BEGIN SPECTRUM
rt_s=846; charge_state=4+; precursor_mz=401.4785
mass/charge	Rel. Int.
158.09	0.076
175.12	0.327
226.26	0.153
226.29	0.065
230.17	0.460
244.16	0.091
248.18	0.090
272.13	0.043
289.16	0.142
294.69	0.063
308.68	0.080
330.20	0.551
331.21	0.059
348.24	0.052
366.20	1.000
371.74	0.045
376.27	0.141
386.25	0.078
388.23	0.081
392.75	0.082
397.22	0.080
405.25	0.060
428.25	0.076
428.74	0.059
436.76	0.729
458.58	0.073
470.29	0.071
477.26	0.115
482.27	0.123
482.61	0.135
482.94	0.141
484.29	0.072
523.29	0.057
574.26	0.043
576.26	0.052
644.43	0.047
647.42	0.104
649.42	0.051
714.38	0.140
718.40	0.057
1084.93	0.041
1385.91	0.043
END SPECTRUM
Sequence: (+229.16)-TREDPK(+229.16)ENR
Reliability: 0.99
Other possibilities: none
Modifications: a TMT 6/10/11-plex tag on the N-terminus and a TMT 6/10/11-plex tag on K6; Explained intensity: 55%; Bond coverage: 7 of 8; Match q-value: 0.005; Neutral mass: 1601.885 Da; Order not shown by the fragments: K6-E7
Marked peaks: y1-NH3 = 158.09 | y1 = 175.12 | cleaved tag = 230.17 | b2²⁺ = 244.16 | y2-NH3 = 272.13 | y2 = 289.16 | b3²⁺ = 308.68 | b1 = 331.21 | b4²⁺ = 366.20 | y4²⁺ = 388.23 | parent-NH3⁴⁺ = 397.22 | y5-NH3²⁺ = 428.25 | y5²⁺ = 436.76 | b2-NH3 = 470.29

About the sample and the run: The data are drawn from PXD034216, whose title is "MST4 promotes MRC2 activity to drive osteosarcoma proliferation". Species of origin: Homo sapiens. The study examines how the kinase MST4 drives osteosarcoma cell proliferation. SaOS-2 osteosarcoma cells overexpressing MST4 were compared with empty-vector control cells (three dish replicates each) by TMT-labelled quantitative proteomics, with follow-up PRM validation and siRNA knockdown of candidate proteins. The peptides come from proteins digested with trypsin. Instrument: Orbitrap Fusion (fragmentation by HCD).